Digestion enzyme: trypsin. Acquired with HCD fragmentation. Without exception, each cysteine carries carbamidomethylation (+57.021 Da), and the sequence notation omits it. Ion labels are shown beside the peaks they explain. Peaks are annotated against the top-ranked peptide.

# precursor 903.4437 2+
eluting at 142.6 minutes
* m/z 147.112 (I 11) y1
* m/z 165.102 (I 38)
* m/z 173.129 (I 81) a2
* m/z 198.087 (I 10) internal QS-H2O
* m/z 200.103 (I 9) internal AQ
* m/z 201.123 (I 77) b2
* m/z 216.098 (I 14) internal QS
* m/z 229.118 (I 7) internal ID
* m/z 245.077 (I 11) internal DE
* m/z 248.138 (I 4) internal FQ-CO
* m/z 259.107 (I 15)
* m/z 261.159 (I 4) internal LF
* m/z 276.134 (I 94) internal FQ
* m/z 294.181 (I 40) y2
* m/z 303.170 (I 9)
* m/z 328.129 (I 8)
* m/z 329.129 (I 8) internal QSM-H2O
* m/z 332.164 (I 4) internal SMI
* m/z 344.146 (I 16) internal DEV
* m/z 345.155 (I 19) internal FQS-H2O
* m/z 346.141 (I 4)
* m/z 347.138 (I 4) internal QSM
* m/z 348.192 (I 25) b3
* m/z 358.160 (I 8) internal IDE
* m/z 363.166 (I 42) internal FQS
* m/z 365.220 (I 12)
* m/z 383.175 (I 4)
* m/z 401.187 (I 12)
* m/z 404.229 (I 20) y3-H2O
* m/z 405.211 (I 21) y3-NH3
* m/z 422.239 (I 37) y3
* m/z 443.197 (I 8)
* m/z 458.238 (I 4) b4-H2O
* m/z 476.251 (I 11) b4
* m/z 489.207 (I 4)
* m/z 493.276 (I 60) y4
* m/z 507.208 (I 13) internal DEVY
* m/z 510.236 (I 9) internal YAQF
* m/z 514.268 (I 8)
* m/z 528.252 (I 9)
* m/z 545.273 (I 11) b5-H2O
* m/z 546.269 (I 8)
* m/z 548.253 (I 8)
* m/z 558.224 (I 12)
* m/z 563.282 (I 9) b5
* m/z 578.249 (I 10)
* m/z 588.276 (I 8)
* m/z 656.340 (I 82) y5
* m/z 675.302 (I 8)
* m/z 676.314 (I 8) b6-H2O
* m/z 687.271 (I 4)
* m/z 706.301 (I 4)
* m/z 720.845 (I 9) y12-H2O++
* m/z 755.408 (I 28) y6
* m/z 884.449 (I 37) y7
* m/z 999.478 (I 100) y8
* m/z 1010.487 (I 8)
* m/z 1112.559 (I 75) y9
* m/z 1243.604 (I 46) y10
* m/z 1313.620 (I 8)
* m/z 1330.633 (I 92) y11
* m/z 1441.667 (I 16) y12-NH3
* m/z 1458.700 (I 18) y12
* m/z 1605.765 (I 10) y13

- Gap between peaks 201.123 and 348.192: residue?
  A gap of 147.069 fits phenylalanine (F), residue mass 147.068.

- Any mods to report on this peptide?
  Nope.

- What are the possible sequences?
  SLFQSMIDEVYAQFK (99%)

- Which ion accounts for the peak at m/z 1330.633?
  At m/z 1330.633: y11, corresponding to the last 11 residues (SMIDEVYAQFK), charge 1+.